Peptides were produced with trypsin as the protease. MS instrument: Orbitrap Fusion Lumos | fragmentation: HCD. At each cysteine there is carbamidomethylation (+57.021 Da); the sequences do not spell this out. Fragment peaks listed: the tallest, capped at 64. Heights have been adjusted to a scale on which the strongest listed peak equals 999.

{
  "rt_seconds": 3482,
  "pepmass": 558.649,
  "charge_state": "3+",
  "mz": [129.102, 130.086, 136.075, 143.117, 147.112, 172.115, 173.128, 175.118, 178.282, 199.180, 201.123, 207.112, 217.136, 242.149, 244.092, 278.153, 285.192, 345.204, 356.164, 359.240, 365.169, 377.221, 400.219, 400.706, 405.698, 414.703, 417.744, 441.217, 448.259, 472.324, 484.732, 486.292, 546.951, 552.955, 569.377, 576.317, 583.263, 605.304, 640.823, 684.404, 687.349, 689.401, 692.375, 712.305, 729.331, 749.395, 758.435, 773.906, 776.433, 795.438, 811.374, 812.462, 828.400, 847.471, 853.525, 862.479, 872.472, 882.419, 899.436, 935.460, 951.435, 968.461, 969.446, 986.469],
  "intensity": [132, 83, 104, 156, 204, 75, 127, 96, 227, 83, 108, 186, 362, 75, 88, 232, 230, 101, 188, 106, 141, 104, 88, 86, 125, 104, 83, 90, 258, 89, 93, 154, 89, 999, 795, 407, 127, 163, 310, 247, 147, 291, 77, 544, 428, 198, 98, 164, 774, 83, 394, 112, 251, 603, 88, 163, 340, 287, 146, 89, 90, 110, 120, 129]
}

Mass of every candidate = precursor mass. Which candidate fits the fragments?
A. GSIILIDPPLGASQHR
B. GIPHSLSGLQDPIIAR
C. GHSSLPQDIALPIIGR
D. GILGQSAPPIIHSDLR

Choice B (GIPHSLSGLQDPIIAR).

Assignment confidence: very high, 99%
Fragment annotation:
ion	m/z
y1	175.118
y3	359.240
y4	472.324
y5	569.377
y5²⁺	285.192
y6	684.404
y7	812.462
b7	692.375
b8	749.395
b9	862.479
y7-NH3	795.438
a2	143.117